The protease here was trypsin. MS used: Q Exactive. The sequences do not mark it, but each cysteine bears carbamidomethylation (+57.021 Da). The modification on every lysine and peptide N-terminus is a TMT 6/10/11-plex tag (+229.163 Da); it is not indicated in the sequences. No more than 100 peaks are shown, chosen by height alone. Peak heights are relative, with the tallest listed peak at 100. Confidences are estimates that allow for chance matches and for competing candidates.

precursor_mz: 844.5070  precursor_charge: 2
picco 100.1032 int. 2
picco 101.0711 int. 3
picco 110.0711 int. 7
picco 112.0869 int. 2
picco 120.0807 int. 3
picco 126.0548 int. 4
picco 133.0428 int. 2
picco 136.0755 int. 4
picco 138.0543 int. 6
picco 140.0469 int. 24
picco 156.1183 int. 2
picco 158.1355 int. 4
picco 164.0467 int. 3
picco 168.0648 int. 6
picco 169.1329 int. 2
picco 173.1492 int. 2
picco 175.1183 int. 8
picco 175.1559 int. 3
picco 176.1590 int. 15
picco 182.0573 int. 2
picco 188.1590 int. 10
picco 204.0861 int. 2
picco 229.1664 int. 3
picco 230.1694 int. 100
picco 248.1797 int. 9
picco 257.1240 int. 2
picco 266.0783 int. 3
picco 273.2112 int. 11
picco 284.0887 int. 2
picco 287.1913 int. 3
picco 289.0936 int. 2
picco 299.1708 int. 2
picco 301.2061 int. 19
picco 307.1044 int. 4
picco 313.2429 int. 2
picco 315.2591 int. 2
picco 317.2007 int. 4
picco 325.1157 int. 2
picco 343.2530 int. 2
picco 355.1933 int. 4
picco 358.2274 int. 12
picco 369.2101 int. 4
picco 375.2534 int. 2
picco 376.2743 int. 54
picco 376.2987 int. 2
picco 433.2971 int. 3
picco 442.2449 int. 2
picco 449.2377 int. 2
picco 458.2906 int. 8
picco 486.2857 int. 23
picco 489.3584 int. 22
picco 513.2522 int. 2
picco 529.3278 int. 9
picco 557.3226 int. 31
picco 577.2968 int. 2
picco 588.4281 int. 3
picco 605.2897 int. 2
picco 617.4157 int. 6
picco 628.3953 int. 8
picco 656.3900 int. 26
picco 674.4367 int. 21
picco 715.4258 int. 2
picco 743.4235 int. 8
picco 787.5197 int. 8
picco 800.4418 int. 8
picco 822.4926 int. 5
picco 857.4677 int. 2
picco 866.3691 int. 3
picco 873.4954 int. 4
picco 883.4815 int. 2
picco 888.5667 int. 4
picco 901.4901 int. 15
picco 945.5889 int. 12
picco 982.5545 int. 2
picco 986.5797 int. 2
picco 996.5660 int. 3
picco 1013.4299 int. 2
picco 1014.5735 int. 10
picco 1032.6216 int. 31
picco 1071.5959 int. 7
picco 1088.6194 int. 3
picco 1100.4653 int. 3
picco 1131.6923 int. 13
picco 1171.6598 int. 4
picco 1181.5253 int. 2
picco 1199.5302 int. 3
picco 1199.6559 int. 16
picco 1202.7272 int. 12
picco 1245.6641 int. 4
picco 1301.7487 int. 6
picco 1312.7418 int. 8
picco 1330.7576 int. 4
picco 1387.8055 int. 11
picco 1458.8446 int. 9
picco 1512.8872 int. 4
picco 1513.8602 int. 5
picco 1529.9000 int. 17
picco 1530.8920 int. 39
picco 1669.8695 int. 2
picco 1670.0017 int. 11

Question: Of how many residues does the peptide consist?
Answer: Residues: 13.

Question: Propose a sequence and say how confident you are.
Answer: AGQAVSGTLGQLK - 99%

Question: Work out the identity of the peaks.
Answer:
230.17 tag ion
376.27 y1
557.32 b4
1032.62 y8
656.39 b5
486.29 b3
489.36 y2
674.44 y4
301.21 b1
1199.66 b11
901.49 b8
1131.69 y9
1202.73 y10
945.59 y7
358.23 b2
273.21 a1
1387.81 y12
1014.57 b9
529.33 a4
628.40 a5
1312.74 b12
743.42 b6
787.52 y5
458.29 a3
800.44 b7
1071.60 b10
617.42 y3
888.57 y6
873.50 a8
1171.66 a11
996.57 b9-H2O
101.07 Imm-Q
986.58 a9
257.12 int. GQA
883.48 b8-H2O
715.43 a6
299.17 int. QAV

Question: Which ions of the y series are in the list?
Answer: y1, y2, y3, y4, y5, y6, y7, y8, y9, y10 and y12.

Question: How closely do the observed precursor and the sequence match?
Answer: Calculated m/z 844.5090 implies an error of -2.3 ppm.

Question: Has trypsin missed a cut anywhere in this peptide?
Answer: There are none.